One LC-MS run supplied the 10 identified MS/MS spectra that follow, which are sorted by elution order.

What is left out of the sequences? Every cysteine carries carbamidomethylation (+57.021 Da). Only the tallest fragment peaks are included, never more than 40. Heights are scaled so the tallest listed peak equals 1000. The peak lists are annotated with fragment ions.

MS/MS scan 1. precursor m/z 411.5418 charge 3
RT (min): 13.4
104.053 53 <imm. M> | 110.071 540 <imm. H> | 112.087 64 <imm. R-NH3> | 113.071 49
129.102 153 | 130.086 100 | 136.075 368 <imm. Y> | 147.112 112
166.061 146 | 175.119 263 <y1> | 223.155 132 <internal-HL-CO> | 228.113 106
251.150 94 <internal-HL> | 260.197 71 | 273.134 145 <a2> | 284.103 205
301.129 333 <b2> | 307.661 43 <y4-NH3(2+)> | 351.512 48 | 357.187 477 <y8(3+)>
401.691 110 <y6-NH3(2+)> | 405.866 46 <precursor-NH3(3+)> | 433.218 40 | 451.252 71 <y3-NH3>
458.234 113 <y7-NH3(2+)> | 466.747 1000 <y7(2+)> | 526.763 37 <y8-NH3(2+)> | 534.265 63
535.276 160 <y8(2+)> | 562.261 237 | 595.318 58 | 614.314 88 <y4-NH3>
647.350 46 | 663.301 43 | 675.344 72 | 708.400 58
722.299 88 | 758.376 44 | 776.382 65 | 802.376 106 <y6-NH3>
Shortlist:
  YHLGMYHRR 90%
Modifications: none; Monoisotopic mass: 1231.6033 Da; Mass error: +0.2 ppm; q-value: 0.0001

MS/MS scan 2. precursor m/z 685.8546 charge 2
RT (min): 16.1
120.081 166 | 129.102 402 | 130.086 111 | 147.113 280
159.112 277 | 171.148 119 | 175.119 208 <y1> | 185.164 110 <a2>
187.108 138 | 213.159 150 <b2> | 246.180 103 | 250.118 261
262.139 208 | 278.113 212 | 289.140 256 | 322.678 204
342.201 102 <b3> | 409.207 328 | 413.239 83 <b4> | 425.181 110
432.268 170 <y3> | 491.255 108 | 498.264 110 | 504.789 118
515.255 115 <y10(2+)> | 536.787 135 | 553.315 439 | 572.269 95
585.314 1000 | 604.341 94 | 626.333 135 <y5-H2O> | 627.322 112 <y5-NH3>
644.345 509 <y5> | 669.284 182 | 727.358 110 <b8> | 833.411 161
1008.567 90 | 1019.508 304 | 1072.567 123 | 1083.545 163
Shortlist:
  VLEAAGADPDTRR 99%
Modifications: none; Monoisotopic mass: 1369.6950 Da; Mass error: -0.3 ppm; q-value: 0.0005

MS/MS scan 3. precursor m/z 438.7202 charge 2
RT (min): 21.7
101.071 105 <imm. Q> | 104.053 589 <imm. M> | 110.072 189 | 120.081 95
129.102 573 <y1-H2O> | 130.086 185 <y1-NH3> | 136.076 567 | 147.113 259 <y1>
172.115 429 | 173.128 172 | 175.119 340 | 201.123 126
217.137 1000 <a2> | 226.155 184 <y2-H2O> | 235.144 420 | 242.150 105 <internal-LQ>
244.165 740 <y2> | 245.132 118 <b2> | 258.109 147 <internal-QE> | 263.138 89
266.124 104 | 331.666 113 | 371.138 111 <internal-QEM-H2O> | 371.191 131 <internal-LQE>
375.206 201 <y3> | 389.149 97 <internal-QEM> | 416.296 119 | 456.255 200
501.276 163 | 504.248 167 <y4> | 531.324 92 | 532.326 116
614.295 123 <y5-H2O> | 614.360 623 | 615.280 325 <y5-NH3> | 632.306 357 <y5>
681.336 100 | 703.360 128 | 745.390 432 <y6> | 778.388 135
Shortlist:
  MLQEMPK 99%
Modifications: none; Monoisotopic mass: 875.4245 Da; Mass error: +1.5 ppm; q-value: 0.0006

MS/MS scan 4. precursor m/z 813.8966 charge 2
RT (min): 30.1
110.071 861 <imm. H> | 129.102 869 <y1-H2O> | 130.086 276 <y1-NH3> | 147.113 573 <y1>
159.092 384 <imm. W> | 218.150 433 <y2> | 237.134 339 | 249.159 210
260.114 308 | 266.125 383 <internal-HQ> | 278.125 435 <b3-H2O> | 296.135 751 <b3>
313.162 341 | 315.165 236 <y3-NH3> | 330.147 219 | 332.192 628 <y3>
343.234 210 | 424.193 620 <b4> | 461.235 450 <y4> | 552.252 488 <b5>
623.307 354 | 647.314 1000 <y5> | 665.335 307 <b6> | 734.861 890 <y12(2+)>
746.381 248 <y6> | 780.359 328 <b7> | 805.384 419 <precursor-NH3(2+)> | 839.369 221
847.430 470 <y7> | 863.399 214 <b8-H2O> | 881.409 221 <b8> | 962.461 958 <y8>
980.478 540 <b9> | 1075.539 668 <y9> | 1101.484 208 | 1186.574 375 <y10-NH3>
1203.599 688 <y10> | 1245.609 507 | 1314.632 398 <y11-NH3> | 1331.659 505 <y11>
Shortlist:
  ASHQQLDTVWENAK 99%
Modifications: none; Monoisotopic mass: 1625.7798 Da; Mass error: -0.7 ppm; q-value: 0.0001

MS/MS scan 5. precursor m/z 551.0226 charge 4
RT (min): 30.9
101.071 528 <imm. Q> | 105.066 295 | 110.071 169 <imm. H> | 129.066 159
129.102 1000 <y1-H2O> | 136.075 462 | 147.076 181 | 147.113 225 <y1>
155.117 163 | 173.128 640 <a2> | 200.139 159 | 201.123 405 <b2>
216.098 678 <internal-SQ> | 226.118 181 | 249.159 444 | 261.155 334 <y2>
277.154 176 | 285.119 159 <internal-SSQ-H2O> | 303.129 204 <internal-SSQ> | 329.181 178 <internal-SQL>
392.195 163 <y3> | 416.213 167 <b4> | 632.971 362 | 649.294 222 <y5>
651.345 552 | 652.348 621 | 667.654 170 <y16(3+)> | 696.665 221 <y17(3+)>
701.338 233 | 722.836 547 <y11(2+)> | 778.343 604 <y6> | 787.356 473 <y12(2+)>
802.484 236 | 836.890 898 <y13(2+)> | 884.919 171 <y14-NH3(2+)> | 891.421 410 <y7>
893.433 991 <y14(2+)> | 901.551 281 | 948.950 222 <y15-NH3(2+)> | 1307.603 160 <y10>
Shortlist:
  LSSQLVEHCQKLEEQMNK 99%
Modifications: only the fixed ones; Monoisotopic mass: 2200.0616 Da; Mass error: -0.2 ppm; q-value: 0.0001

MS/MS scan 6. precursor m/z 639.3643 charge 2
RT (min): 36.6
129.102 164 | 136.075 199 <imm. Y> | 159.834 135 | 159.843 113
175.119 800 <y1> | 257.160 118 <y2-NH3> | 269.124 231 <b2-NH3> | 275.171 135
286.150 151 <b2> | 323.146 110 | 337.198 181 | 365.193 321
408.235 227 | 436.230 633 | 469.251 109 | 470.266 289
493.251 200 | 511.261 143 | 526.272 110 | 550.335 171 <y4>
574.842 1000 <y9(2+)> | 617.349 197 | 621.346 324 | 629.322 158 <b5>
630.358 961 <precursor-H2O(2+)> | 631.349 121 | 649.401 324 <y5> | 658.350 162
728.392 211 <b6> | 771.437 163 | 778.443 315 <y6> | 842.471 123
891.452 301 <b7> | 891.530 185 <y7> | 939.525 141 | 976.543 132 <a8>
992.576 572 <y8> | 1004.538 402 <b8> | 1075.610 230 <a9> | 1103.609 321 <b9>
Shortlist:
  ERTLEVYLVR 99%
Modifications: none; Monoisotopic mass: 1276.7139 Da; Mass error: +0.1 ppm; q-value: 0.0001

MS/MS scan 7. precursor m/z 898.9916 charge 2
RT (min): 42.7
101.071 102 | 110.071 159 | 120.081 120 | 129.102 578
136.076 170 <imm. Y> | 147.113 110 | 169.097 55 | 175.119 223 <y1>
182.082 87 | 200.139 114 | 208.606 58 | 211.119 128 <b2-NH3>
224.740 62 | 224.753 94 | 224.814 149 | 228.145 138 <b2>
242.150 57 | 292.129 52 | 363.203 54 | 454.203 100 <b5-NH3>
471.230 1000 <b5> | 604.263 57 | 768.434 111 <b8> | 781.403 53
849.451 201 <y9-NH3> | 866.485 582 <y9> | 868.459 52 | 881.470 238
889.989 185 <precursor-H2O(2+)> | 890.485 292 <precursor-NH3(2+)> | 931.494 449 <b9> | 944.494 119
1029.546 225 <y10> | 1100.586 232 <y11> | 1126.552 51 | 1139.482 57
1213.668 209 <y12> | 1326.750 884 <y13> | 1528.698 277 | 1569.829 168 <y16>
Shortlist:
  ARGADILAYPPVVAGGNR 90%
Modifications: none; Monoisotopic mass: 1795.9693 Da; Mass error: -0.4 ppm; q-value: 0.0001

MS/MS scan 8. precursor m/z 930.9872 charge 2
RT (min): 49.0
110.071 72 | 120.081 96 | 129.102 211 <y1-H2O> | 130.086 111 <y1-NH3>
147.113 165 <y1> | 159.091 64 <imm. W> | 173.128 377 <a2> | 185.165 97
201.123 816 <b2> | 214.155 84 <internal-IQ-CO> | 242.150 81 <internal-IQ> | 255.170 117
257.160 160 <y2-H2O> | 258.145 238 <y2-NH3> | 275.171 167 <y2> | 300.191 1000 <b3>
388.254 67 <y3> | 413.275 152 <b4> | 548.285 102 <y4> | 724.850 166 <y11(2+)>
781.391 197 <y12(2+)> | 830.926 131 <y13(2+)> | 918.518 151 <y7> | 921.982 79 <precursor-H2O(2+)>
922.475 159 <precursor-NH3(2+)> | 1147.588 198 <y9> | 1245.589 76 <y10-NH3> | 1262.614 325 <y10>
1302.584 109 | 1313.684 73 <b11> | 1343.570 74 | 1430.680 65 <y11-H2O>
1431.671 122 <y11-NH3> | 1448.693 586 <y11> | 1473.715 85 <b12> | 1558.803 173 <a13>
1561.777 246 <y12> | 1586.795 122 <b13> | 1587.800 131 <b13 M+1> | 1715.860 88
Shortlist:
  SLVIWDNDRLTCIQK 99%
Modifications: only the fixed ones; Monoisotopic mass: 1859.9564 Da; Mass error: +1.9 ppm; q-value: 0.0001

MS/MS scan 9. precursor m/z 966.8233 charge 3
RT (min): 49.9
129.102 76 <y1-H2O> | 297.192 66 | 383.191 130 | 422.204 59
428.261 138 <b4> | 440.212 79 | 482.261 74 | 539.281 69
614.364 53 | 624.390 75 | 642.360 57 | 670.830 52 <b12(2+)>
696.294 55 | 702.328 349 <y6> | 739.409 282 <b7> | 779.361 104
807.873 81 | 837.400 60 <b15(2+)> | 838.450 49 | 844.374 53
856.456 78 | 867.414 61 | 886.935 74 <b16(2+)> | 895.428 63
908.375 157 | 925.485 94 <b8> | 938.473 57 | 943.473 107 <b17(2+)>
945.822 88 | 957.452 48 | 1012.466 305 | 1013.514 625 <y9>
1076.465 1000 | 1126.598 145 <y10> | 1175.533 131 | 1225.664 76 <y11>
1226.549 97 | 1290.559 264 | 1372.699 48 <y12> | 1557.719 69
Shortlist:
  RVATPVDWKDGDSVM(ox)VLPTIPEEEAK 90%
Modifications: oxidation on M15; Monoisotopic mass: 2897.4481 Da; Mass error: -0.0 ppm; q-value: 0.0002

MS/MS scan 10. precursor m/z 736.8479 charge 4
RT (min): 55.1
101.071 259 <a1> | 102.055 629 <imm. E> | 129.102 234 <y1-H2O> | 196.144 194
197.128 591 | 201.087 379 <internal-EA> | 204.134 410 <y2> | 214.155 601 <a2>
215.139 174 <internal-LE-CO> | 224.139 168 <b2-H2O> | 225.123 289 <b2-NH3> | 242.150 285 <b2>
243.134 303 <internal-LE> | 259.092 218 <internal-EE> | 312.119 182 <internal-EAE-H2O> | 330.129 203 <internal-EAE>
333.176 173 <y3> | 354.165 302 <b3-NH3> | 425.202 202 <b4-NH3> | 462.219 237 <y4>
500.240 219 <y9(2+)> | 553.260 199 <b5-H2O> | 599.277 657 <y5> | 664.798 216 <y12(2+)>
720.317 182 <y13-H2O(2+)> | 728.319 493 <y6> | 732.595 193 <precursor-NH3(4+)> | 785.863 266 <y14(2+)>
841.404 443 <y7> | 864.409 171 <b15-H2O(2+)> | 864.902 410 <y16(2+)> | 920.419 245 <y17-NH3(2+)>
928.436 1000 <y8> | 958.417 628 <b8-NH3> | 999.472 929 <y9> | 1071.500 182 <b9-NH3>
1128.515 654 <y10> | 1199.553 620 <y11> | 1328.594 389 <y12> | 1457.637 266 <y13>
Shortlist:
  QLEAEKM(ox)ELQSALEEAEASLEHEEGK 99%
Modifications: oxidation on M7; Monoisotopic mass: 2943.3655 Da; Mass error: -1.0 ppm; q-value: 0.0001

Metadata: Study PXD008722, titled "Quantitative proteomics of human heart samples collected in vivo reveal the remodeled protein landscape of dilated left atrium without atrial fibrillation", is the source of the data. Sample: Homo sapiens. Sample conditions: material: right atrium biopsy; clinical group: mitral valve regurgitation; fraction: 4. Protease used: trypsin. Fragmentation: HCD; instrument: Q Exactive.